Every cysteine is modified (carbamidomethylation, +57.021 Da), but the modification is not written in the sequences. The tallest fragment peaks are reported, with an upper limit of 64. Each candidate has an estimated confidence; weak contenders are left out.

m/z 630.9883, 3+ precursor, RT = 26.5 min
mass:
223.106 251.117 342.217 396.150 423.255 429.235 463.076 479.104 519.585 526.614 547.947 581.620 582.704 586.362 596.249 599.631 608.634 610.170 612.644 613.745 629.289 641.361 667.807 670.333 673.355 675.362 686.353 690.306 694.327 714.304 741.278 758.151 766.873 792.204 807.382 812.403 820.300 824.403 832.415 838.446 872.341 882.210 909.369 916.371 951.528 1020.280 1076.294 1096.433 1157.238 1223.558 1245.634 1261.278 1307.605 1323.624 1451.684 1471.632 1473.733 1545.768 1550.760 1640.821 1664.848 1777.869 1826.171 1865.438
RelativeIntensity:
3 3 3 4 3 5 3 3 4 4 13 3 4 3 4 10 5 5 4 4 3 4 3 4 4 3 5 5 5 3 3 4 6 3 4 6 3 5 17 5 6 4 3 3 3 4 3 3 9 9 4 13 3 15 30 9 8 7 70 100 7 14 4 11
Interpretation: INIVEVDHNPSNPAFPK
Chance of being right: 0.95
Other candidates: n/a
Modified residues: none; Chemical formula: C85H131N23O26; Calculated mass: 1889.9636 Da; Precursor mass error: -10.8 ppm; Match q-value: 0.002; Protein match: Clathrin heavy chain (PDIGIT_LOCUS14676, A0A9W4XRF2); Position in protein: 237-253; Measured neutral mass: 1889.943 Da; Residues the ladder does not order: E5-V6, D7-N9, P10-S11, N12-F15, P16-K17
Peak assignments:
- 423.255: b_4-NH3
- 429.235: y_8++
- 673.355: y_6
- 766.873: y_14-H2O++
- 824.403: b_15++
- 832.415: y_15++
- 1223.558: y_11
- 1451.684: y_13
- 1550.760: y_14
- 1777.869: y_16

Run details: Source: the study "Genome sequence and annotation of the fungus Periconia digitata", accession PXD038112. The analysed material came from Periconia digitata. The protease here was trypsin. Tandem mass spectra were obtained on timsTOF Pro.